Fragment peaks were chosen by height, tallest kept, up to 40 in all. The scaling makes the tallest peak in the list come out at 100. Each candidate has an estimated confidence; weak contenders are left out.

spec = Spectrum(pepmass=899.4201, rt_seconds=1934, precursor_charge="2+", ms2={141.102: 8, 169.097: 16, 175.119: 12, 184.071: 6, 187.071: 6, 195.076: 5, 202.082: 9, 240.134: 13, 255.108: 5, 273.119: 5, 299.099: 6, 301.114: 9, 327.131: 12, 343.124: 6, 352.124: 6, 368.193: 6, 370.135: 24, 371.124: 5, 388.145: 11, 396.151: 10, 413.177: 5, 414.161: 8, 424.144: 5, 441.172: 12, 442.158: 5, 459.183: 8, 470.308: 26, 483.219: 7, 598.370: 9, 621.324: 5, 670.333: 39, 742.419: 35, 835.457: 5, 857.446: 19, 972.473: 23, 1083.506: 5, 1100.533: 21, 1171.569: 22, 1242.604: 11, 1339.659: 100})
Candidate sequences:
* ADNSAPAAQDDGSGAPVVR 0.99
Modifications: none
Formula: C72H116N24O30
Monoisotopic mass: 1796.8289 Da
Explained intensity: 85%
Residues whose order the peaks leave open: A1-D2, G12-S13, G14-A15, P16-V18
Fragment assignments:
mz,ion
175.119,y1
470.308,y4
598.370,y6
742.419,y8
857.446,y9
972.473,y10
1100.533,y11
1171.569,y12
1242.604,y13
1339.659,y14
670.333,y14 2+
187.071,b2
301.114,b3
388.145,b4
459.183,b5
1083.506,y11-NH3
370.135,b4-H2O
441.172,b5-H2O
442.158,b5-NH3
273.119,a3
141.102,internal AP-CO
169.097,internal AP
184.071,internal NS-H2O
202.082,internal NS
240.134,internal APA
368.193,internal PAAQ
483.219,internal PAAQD

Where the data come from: Species: Drosophila melanogaster. The digestion used trypsin. MS2 spectra: HCD, acquired on Q Exactive.